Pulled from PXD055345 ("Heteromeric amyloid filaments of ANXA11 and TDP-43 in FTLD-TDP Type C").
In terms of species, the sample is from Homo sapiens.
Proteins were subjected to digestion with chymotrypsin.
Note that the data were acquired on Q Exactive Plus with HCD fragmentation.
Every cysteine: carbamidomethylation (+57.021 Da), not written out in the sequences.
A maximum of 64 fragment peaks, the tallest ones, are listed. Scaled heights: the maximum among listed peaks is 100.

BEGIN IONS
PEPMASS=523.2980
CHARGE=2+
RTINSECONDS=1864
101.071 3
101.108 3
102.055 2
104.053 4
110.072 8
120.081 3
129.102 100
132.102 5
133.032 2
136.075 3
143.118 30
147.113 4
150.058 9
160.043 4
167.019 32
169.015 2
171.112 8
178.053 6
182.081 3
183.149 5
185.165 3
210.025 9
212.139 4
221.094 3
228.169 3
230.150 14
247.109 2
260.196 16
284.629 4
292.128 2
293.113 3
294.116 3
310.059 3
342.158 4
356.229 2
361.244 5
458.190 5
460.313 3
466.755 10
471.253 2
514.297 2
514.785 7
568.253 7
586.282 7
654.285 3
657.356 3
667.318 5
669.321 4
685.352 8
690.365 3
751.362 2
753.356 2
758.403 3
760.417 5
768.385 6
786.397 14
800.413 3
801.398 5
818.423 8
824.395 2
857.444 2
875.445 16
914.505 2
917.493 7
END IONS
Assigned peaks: y1+ +L 132.102, y2+ +K 260.196, y3+ +T 361.244, y4+ +V 460.313, y6+ +DD 690.365, y7+ +Q 818.423, y8+ +V 917.493, b2+ +KV 228.169, b3+ +Q 356.229, b4+ +D 471.253, b5+ +D 586.282, b6+ +V 685.352, b7+ +T 786.397, y7-H2O+ 800.413, y7-NH3+ 801.398, b7-H2O+ 768.385, a1+ 101.108, a6+ 657.356, a7+ 758.403, prec-H2O++ 514.297, prec-NH3++ 514.785, int VQDD 458.190, imm Q 101.071
Match: KVQDDVTKL (99%)
Mods: none; Elemental formula: C45H80N12O16; Calculated monoisotopic mass: 1044.5815 Da; Error: -0.1 ppm; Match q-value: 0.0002; Source protein: CCA tRNA nucleotidyltransferase 1, mitochondrial (TRNT1, Q96Q11); Residues: 301-309; Protein's organism: Homo sapiens; Neutral mass: 1044.581 Da